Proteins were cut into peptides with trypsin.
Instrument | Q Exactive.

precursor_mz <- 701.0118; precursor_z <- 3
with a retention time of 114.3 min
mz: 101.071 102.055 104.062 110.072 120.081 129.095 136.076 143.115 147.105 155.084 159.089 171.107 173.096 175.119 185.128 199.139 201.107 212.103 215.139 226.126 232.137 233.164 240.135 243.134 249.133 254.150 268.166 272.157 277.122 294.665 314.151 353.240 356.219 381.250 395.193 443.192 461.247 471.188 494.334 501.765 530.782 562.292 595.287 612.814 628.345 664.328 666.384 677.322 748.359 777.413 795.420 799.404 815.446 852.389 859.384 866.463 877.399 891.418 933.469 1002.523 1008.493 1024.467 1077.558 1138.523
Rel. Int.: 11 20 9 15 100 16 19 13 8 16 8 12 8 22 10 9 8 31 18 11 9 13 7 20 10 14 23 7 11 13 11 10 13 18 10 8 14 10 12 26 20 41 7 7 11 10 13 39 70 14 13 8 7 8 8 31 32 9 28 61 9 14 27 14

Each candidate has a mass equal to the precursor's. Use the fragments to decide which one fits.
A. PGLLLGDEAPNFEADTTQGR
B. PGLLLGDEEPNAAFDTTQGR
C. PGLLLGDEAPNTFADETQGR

PGLLLGDEAPNFEADTTQGR, option A. b and y ions matched to peaks: 17 for A, 11 for B and 13 for C.

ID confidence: 99%
Explained peaks:
175.12: y1
232.14: y2
461.25: y4
562.29: y5
677.32: y6
748.36: y7
877.40: y8
1024.47: y9
1138.52: y10
155.08: b2
268.17: b3
381.25: b4
494.33: b5
666.38: b7
795.42: b8
866.46: b9
1077.56: b11
859.38: y8-18
777.41: b8-18
212.10: int PN
101.07: Q immonium
102.06: E immonium
120.08: F immonium